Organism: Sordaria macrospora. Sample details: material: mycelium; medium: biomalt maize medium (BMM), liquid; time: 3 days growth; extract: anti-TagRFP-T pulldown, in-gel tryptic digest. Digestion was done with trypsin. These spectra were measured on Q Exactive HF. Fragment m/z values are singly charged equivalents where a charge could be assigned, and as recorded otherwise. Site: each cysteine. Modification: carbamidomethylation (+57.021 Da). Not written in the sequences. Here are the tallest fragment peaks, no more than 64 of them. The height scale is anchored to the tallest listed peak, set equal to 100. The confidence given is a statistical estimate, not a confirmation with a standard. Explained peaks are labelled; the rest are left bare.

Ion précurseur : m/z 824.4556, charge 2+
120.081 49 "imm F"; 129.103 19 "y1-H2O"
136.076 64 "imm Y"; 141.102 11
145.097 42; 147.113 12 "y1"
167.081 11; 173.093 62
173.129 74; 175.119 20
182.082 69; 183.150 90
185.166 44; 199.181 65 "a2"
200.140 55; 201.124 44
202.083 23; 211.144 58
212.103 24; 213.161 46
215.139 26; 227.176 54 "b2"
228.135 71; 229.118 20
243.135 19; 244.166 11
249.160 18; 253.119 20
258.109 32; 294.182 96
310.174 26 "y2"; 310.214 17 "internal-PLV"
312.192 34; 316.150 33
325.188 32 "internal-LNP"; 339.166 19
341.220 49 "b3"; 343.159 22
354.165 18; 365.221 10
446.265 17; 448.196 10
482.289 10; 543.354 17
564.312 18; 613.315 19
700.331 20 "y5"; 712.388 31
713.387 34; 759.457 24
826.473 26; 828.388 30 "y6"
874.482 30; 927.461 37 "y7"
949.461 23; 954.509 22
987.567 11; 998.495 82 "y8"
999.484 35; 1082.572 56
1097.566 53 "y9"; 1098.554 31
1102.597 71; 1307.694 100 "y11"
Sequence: LLNPLVAVQNFEYK - 99%
PTMs: none
Formula: C78H122N18O21
Mass error: -4.0 ppm
Matched intensity: 31%
Neutral mass: 1646.897 Da
Order taken from the database: P4-L5, N10-E12